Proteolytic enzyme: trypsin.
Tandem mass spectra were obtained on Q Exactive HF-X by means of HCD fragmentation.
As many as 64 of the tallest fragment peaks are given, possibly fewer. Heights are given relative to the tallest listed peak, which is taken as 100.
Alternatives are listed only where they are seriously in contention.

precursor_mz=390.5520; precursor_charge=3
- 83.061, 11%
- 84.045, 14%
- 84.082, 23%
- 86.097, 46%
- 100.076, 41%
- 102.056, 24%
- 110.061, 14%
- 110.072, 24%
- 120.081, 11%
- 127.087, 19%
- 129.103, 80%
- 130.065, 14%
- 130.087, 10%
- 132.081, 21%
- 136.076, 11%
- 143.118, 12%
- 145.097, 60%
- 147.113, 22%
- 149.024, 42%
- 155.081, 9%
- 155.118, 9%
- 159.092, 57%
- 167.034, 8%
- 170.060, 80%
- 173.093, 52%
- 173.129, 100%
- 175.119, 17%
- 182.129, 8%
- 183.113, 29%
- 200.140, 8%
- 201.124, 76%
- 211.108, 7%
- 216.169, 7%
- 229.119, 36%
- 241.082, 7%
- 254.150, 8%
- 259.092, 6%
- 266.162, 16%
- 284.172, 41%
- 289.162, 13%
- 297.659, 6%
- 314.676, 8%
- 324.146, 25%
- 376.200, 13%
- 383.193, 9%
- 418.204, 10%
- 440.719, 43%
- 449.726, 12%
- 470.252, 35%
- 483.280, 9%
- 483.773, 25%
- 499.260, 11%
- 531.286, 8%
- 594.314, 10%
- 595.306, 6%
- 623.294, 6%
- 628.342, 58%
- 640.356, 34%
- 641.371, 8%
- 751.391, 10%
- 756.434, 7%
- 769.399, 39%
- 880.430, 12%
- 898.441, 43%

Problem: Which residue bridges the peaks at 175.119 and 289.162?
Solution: Observed difference: 114.043. Matching residue: asparagine (N). Residue mass: 114.043.

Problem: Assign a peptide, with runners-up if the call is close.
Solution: WQVKPLENR
ID confidence: confident, 99%

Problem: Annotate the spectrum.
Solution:
y5	628.342
imm W	159.092
imm L/I	86.097
y8-NH3++	483.773
imm E	102.056
imm K-NH3	84.082
y1	175.119
imm E-H2O	84.045
y2	289.162
y3	418.204
y8-H2O++	483.280
y5++	314.676
y4	531.286
y6	756.434
Likely co-fragmented peptide: ATVEEGIWHK (3+), giving y1 147.113, b2 173.093, y2 284.172, y3 470.252, y5 640.356, y6 769.399, y7 898.441